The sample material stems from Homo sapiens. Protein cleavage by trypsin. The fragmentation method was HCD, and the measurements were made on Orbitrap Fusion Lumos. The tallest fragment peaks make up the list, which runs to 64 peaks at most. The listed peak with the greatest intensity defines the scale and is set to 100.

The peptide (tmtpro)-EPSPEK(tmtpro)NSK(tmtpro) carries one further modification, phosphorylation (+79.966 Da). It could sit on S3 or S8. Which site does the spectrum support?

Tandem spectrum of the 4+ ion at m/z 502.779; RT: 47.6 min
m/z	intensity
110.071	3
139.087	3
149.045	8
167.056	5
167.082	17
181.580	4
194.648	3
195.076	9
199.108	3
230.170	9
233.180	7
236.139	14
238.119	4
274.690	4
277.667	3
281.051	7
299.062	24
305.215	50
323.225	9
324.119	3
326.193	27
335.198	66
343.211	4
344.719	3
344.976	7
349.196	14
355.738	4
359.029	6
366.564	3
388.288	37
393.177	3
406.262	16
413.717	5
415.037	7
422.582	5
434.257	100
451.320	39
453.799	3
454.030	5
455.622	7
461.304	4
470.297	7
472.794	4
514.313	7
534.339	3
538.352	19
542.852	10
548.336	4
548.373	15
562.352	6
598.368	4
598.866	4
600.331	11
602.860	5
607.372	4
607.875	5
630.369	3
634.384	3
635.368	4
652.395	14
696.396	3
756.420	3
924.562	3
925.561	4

Localization to S3 is in line with y2 at 538.352, y4++ at 542.852 and y3 at 652.395; localization to S8 is not. The location is S3: (tmtpro)-EPS(ph)PEK(tmtpro)NSK(tmtpro).

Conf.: 99%
Peaks accounted for: 305.215 = intact tag, 406.262 = a1, 434.257 = b1, 451.320 = y1, 534.339 = y4-NH3++, 538.352 = y2, 542.852 = y4++, 598.368 = y5-H2O++, 598.866 = y5-NH3++, 600.331 = b3-H3PO4, 607.372 = y5++, 607.875 = y5++ 13C, 634.384 = y3-H2O, 635.368 = y3-NH3, 652.395 = y3